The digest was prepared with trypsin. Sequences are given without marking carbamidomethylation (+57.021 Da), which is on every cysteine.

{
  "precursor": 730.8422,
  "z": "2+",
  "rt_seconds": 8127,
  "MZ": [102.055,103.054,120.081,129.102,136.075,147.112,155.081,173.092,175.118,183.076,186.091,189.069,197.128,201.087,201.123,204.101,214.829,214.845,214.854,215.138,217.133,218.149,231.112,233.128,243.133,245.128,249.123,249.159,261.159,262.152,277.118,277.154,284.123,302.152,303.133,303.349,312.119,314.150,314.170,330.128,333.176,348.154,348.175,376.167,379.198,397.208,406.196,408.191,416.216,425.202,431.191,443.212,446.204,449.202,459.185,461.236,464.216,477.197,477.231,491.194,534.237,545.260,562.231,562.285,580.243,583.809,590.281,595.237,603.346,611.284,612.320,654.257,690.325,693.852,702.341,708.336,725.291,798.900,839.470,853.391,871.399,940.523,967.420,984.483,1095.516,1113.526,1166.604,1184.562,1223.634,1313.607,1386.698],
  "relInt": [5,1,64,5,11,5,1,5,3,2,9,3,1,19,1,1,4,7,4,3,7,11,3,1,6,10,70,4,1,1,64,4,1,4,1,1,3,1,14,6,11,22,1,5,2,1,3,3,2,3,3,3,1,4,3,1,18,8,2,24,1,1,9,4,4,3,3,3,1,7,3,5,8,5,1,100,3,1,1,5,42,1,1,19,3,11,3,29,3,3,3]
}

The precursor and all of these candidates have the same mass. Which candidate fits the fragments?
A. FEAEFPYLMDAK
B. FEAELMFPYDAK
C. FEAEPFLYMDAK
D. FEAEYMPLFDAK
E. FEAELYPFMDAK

E
Counting the matched b and y ions gives 11 for A, 12 for B, 11 for C, 10 for D and 15 for E.

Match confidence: 99%
Peak labels: 147.112 (y(1)) | 218.149 (y(2)) | 333.176 (y(3)) | 464.216 (y(4)) | 611.284 (y(5)) | 708.336 (y(6)) | 871.399 (y(7)) | 984.483 (y(8)) | 1113.526 (y(9)) | 1184.562 (y(10)) | 1313.607 (y(11)) | 277.118 (b(2)) | 348.154 (b(3)) | 477.197 (b(4)) | 590.281 (b(5)) | 129.102 (y(1)-H2O) | 201.123 (y(2)-NH3) | 446.204 (y(4)-H2O) | 690.325 (y(6)-H2O) | 853.391 (y(7)-H2O) | 1095.516 (y(9)-H2O) | 459.185 (b(4)-H2O) | 249.123 (a(2)) | 449.202 (a(4)) | 562.285 (a(5)) | 173.092 (internal-EA-CO) | 183.076 (internal-EA-H2O) | 201.087 (internal-EA) | 215.138 (internal-EL-CO) | 217.133 (internal-PF-CO) | 243.133 (internal-EL) | 245.128 (internal-PF) | 249.159 (internal-LY-CO) | 277.154 (internal-LY) | 312.119 (internal-EAE-H2O) | 314.170 (internal-AEL) | 330.128 (internal-EAE) | 376.167 (internal-PFM) | 406.196 (internal-ELY) | 408.191 (internal-YPF) | 443.212 (internal-EAEL) | 477.231 (internal-AELY) | 491.194 (internal-PFMD) | 562.231 (internal-PFMDA) | 102.055 (imm(E)) | 120.081 (imm(F)) | 136.075 (imm(Y))
Likely co-fragmented peptide: MGLYIEVYGPETHVTDIVR, 3+, precursor 731.37. Ions: 175.118 (y(1)) | 189.069 (b(2)) | 302.152 (b(3)) | 603.346 (y(5)) | 839.470 (y(7)) | 940.523 (y(8)) | 1223.634 (y(11)) | 1386.698 (y(12))